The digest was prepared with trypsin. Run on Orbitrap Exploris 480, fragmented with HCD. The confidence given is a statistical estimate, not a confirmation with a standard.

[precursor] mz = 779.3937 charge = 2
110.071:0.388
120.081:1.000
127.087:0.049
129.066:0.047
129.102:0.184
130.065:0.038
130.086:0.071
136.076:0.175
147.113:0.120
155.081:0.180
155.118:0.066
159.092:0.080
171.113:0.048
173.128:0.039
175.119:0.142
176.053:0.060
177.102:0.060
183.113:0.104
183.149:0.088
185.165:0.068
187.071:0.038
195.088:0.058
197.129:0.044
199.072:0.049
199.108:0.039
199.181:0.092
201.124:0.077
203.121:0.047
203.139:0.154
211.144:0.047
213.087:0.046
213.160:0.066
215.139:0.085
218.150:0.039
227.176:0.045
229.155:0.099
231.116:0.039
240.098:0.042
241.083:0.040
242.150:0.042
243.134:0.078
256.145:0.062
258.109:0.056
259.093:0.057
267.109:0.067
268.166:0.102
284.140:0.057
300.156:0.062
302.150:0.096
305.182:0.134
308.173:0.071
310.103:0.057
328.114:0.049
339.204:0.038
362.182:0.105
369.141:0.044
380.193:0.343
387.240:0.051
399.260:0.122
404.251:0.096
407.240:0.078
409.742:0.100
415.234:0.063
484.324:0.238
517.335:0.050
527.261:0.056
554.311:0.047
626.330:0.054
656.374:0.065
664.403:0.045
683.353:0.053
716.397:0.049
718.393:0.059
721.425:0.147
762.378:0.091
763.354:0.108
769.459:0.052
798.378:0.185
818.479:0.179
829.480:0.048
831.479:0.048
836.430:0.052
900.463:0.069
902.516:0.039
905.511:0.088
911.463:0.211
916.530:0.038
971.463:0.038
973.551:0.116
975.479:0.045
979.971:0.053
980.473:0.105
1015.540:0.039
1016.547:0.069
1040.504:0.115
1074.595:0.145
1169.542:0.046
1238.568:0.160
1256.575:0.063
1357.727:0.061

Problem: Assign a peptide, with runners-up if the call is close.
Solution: {"GHLVFEDIEESVLA": "99%"}

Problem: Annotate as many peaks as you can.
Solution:
203.139,y2
195.088,b2
308.173,b3
407.240,b4
554.311,b5
683.353,b6
798.378,b7
911.463,b8
1040.504,b9
1169.542,b10
1256.575,b11
1238.568,b11-H2O
110.071,imm H
120.081,imm F

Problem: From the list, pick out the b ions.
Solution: b2, b3, b4, b5, b6, b7, b8, b9, b10 and b11.

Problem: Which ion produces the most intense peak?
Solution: The identity of the m/z 120.081 peak is imm F: the immonium ion of phenylalanine.

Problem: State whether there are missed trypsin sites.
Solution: It has none.